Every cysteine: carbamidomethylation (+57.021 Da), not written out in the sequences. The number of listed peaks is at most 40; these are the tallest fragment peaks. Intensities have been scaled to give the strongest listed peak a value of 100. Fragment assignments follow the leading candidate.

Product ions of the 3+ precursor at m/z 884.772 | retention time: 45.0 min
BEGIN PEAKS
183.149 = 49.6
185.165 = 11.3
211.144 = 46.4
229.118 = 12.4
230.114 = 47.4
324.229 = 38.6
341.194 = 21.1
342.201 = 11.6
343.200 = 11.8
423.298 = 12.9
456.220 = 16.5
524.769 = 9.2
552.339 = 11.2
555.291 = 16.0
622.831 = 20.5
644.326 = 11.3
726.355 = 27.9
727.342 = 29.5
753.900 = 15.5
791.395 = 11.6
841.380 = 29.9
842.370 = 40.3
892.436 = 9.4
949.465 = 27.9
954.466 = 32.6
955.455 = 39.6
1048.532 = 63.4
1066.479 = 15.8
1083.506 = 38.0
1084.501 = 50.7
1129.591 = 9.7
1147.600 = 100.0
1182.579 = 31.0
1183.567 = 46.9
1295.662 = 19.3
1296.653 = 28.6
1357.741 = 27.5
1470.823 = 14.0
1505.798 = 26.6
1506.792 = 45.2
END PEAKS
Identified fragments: b2 230.114 | b3 343.200
Sequences that fit:
1. TQIIDYDGNVIEDLKEWMIDNK [60%]
Neutral mass: 2651.294 Da
Looks chimeric with: SKGEELFTGVVPILVELDGDVNGHK, 3+, precursor 884.80. Ions: y3 341.194 | b6 644.326 | y7 726.355 | b7 791.395 | y8 841.380 | b8 892.436 | b9 949.465 | y9 954.466 | b10 1048.532 | y10 1083.506 | b11 1147.600 | y11 1182.579 | y12 1295.662 | b13 1357.741 | b14 1470.823 | y14 1505.798

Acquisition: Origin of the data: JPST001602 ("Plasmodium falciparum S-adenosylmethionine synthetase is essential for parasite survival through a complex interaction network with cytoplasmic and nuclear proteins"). Recorded for this sample: organism: Plasmodium falciparum; strain: NF54; extract: streptavidin pull-down of biotinylated proteins; method: nanoLC-MS/MS Orbitrap Exploris 480 DDA positive mode. Cleavage enzyme: trypsin. Method used for fragmentation: HCD.